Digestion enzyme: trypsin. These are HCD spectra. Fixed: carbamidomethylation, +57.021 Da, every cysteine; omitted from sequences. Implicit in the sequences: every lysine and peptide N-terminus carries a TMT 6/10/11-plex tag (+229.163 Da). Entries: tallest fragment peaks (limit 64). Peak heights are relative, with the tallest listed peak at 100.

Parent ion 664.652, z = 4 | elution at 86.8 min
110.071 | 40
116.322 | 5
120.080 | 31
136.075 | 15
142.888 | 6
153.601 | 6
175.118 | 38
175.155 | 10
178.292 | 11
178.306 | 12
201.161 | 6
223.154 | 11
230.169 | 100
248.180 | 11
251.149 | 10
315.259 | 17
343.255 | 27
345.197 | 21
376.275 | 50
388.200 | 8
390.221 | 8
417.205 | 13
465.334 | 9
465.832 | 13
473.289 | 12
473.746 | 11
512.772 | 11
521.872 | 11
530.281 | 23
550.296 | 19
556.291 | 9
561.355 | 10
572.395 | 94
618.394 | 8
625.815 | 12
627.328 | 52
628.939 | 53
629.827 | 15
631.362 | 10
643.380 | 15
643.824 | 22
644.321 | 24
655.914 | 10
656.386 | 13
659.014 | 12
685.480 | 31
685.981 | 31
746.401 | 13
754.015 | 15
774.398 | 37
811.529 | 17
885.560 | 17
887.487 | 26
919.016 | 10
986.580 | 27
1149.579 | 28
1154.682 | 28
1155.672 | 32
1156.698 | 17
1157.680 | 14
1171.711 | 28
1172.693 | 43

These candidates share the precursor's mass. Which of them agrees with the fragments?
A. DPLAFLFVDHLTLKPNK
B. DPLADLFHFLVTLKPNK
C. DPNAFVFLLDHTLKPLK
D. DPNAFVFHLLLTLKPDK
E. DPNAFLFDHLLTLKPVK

Option E: DPNAFLFDHLLTLKPVK. b and y ions matched in the spectrum: 2 for A, 2 for B, 5 for C, 5 for D and 15 for E.

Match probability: 0.99
Assigned peaks: 230.169 is cleaved tag; 572.395 is y3+; 628.939 is y7++; 627.328 is b4+; 376.275 is y1+; 110.071 is imm(H); 774.398 is b5+; 685.981 is y8++ 13C; 685.480 is y8++; 120.080 is imm(F); 1149.579 is b8+; 887.487 is b6+; 644.321 is b9++ 13C; 643.824 is b9++; 345.197 is b1+; 811.529 is y10++; 754.015 is y9++; 746.401 is a5+; 521.872 is y5++; 223.154 is int. HL-CO; 251.149 is int. HL; 556.291 is b3+; 465.334 is y4++